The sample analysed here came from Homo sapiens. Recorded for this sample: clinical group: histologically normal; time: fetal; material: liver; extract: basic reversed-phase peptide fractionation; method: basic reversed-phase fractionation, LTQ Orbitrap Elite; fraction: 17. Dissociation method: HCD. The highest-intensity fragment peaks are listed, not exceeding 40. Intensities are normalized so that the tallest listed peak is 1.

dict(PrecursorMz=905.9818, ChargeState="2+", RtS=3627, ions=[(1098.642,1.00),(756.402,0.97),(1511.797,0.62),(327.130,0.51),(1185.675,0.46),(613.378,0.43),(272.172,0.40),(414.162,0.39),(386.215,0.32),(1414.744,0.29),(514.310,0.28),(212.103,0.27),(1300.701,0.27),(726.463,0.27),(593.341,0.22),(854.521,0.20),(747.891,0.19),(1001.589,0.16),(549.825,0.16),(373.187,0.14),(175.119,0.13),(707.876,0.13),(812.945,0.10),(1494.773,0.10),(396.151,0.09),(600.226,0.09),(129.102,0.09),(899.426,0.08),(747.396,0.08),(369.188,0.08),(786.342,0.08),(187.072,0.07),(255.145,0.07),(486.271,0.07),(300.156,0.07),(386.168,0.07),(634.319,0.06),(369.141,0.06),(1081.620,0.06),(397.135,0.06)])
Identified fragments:
1098.642 → y(9)
756.402 → y(13)++
1511.797 → y(13)
327.130 → PND internal
1185.675 → y(10)
613.378 → y(5)
272.172 → y(2)
414.162 → PNDS internal
386.215 → y(3)
1414.744 → y(12)
514.310 → y(4)
212.103 → PN internal
1300.701 → y(11)
726.463 → y(6)
593.341 → y(10)++
854.521 → y(7)
747.891 → y(13)-NH3++
1001.589 → y(8)
549.825 → y(9)++
373.187 → PFQ internal
175.119 → y(1)
707.876 → y(12)++
812.945 → y(14)++
1494.773 → y(13)-NH3
747.396 → y(13)-H2O++
369.188 → y(3)-NH3
187.072 → b(2)
255.145 → y(2)-NH3
486.271 → PFQI internal
300.156 → b(3)
1081.620 → y(9)-NH3
Match: ADIPNDSPFQIVKNPR (prob. 99%)
Mods: none
Error: +6.5 ppm
Backbone bonds with an ion: 14 of 15
From protein: Arginase-1 (ARG1, P05089)
Residues: 56-71
Taxon: Homo sapiens
Stretches of unproven order: A1-D2